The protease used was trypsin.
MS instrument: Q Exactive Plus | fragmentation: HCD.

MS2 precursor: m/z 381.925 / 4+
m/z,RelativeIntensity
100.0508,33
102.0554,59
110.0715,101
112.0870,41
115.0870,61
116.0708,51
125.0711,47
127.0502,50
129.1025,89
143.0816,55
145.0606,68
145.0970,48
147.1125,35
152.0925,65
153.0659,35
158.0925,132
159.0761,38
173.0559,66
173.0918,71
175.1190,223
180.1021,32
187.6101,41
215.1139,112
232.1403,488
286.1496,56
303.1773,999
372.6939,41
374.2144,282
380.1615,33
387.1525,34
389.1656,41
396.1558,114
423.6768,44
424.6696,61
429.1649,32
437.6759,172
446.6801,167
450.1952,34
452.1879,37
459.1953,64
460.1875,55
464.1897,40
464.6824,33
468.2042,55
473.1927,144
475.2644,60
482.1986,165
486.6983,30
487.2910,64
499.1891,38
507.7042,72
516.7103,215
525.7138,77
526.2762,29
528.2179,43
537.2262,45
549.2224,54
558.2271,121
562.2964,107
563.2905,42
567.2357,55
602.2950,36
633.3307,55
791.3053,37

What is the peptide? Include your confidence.
DGEGHGTHTASTAAGR, 0.99

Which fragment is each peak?
y1 at 175.1190, y2 at 232.1403, y3 at 303.1773, y3(2+) at 152.0925, y4 at 374.2144, y4(2+) at 187.6101, y5 at 475.2644, y6 at 562.2964, y7 at 633.3307, b2 at 173.0559, b8 at 791.3053, b8(2+) at 396.1558, b9(2+) at 446.6801, b10(2+) at 482.1986, b11(2+) at 525.7138, y1-NH3 at 158.0925, y2-NH3 at 215.1139, y3-NH3 at 286.1496, b8-H2O(2+) at 387.1525, b9-H2O(2+) at 437.6759, b10-H2O(2+) at 473.1927, b11-H2O(2+) at 516.7103, b12-H2O(2+) at 567.2357, a2 at 145.0606, internal AA-CO at 115.0870, internal AA at 143.0816, internal TA-CO at 145.0970, internal GT at 159.0761, internal TA at 173.0918, immonium E at 102.0554, immonium H at 110.0715, immonium R-NH3 at 112.0870

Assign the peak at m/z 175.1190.
Assignment for m/z 175.1190: y1, i.e. the last residue (R), charge 1+.

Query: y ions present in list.
y1, y2, y3, y4, y5, y6 and y7.

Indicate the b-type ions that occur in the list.
b2, b8, b9, b10 and b11.

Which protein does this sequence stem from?
Subtilisin-like protease (Mp_5g07150, A0AAF6BFT9), residues 233 to 248 (shared; other genes: 1).